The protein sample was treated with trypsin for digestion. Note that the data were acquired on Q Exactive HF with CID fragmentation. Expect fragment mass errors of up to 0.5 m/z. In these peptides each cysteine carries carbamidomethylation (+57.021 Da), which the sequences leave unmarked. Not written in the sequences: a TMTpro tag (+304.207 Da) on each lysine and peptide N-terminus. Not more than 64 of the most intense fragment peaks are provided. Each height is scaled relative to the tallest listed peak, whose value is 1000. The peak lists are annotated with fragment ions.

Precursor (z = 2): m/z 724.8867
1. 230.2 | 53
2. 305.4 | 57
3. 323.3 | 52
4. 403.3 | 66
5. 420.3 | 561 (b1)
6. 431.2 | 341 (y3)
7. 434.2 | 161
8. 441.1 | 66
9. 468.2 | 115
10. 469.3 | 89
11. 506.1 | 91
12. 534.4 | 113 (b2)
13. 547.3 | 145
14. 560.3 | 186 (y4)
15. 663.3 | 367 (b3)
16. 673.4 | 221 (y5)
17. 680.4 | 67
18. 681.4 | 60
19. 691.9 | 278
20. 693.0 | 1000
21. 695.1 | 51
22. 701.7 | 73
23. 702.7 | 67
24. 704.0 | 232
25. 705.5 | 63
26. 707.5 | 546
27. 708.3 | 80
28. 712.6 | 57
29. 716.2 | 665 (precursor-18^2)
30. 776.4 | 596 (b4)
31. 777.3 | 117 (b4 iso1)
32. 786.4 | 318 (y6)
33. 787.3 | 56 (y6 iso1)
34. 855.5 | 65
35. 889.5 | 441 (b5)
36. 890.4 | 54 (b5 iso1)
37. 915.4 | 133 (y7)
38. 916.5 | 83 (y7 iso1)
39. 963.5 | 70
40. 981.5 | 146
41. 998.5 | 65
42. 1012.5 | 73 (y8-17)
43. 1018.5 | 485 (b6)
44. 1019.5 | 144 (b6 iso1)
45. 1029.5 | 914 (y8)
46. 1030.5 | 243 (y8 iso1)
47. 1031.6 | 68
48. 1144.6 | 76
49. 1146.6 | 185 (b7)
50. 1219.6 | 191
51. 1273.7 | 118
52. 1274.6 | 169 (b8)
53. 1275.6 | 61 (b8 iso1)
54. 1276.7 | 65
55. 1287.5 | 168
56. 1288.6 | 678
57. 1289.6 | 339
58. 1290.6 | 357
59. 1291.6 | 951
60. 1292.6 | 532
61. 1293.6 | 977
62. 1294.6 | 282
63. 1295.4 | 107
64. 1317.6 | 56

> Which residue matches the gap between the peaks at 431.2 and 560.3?
The gap comes to 129.1. The residue that fits is glutamate (E), residue mass 129.0.

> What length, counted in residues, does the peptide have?
9 residues long.

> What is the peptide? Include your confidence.
DNEIIEQQR
Confidence: 0.99
Runners-up: nothing close

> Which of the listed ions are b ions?
b1, b2, b3, b4, b5, b6, b7 and b8.

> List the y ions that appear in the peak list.
y3, y4, y5, y6, y7 and y8.

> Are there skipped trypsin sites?
There are none.

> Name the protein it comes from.
Centromere-associated protein E (CENPE, Q02224), residues 1035 to 1043.